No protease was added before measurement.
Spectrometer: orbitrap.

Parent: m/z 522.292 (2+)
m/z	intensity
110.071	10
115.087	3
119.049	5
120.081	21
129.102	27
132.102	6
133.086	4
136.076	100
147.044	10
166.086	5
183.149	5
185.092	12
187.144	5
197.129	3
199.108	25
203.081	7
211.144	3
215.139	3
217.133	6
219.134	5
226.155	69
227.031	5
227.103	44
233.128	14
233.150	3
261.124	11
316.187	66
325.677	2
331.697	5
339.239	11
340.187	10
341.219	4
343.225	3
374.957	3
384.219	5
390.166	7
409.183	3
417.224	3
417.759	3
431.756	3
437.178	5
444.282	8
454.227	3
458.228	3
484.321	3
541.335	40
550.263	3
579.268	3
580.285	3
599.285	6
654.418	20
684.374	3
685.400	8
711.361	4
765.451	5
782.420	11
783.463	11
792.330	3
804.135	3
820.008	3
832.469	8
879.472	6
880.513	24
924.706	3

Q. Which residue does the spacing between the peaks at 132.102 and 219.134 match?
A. Observed difference: 87.032. Matching residue: serine (S). Residue mass: 87.032.

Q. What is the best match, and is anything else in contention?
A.
1. YPELPKPSI - 99%

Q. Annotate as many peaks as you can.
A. 132.10 y1, 219.13 y2, 316.19 y3, 444.28 y4, 541.34 y5, 654.42 y6, 783.46 y7, 880.51 y8, 261.12 b2, 390.17 b3, 765.45 y7-18, 431.76 y8-18^2, 233.13 a2, 183.15 internal-LP-28, 185.09 internal-PS, 199.11 internal-PE-28, 211.14 internal-LP, 226.16 internal-PK, 227.10 internal-PE, 339.24 internal-LPK, 340.19 internal-PEL, 136.08 imm Y

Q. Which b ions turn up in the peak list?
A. b2 and b3.

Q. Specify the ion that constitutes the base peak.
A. m/z 136.076 is imm Y: the immonium ion of tyrosine.